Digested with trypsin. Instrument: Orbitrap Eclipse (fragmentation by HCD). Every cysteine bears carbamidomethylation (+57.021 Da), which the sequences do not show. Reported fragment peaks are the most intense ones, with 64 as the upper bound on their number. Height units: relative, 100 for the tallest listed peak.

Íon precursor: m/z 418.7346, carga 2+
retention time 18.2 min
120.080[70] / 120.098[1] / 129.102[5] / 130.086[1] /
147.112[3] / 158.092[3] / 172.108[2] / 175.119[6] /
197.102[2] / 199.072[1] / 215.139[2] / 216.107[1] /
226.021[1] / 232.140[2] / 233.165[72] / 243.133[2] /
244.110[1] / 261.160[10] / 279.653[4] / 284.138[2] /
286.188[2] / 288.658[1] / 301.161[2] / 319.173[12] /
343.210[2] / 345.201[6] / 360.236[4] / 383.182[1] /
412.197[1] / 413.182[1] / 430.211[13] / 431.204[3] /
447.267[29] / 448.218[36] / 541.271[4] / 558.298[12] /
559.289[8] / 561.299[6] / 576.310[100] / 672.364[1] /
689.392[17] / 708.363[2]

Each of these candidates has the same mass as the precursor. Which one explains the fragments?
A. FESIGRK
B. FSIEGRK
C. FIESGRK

FIESGRK, labeled C. b and y ions matched to peaks: 4 for A, 4 for B and 8 for C.

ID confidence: confident, 99%
Assigned peaks:
* 576.31 = y5
* 233.17 = a2
* 120.08 = immonium F
* 447.27 = y4
* 689.39 = y6
* 558.30 = y5-H2O
* 261.16 = b2
* 559.29 = y5-NH3
* 345.20 = y6++
* 129.10 = y1-H2O
* 360.24 = y3
* 279.65 = y5-H2O++
* 147.11 = y1
* 243.13 = int IE
* 215.14 = int IE-CO
* 286.19 = y2-NH3
* 301.16 = int SGR
* 343.21 = y3-NH3
* 672.36 = y6-NH3
* 288.66 = y5++
* 130.09 = y1-NH3